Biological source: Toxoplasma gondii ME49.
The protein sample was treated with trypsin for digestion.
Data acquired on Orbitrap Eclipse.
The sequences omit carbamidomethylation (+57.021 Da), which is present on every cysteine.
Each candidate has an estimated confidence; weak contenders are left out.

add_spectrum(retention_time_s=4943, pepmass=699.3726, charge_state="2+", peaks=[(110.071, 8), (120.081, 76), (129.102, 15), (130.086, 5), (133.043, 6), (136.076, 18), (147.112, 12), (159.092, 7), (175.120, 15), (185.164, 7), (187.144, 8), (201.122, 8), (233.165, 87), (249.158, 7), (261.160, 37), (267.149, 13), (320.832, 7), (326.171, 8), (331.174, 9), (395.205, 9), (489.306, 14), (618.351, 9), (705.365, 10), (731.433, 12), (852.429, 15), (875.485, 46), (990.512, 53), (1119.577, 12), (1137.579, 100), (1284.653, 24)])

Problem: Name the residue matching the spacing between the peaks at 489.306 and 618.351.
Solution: The peaks are 129.045 apart, matching glutamate (E) with residue mass 129.043.

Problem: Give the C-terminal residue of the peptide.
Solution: That is lysine (K).

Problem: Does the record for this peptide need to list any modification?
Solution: Nope.

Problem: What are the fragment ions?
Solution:
| m/z | ion |
|---|---|
| 147.112 | y1 |
| 489.306 | y4 |
| 618.351 | y5 |
| 731.433 | y6 |
| 875.485 | y8 |
| 990.512 | y9 |
| 1137.579 | y10 |
| 1284.653 | y11 |
| 261.160 | b2 |
| 129.102 | y1-H2O |
| 130.086 | y1-NH3 |
| 1119.577 | y10-H2O |
| 233.165 | a2 |
| 201.122 | int. SL |
| 120.081 | immonium F |

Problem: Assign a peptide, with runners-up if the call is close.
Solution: IFFDGSLETLQK (prob. 0.99)

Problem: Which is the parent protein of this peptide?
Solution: ABC transporter transmembrane region domain-containing protein (TGME49_320460, S8FD11), residues 984 to 995.

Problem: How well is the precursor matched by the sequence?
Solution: By calculation the m/z is 699.3692, which means an error of +4.9 ppm.